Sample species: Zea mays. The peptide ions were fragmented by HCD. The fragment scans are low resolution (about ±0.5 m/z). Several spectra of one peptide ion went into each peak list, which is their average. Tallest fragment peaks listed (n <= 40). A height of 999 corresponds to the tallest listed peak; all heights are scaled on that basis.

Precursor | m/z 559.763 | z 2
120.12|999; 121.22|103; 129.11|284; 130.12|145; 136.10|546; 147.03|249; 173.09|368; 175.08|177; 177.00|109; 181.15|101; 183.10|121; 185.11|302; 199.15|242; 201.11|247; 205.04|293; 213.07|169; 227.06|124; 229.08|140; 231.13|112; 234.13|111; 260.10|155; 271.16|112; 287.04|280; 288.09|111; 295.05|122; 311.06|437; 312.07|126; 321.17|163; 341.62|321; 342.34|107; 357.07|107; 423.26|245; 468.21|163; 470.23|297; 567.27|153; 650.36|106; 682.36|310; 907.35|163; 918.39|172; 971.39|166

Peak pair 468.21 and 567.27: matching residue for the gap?
For a gap of 99.06, the match is valine (V), with residue mass 99.07.

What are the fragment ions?
129.11 [y_1-18] | 147.03 [y_1] | 177.00 [a_2] | 205.04 [b_2] | 234.13 [y_2] | 321.17 [y_3] | 468.21 [y_4] | 567.27 [y_5] | 971.39 [y_9]

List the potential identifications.
FGAEM[Oxidation]VFSSK [0.99]

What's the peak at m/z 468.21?
That peak, m/z 468.21, is y_4: the last 4 residues (FSSK), charge 1+.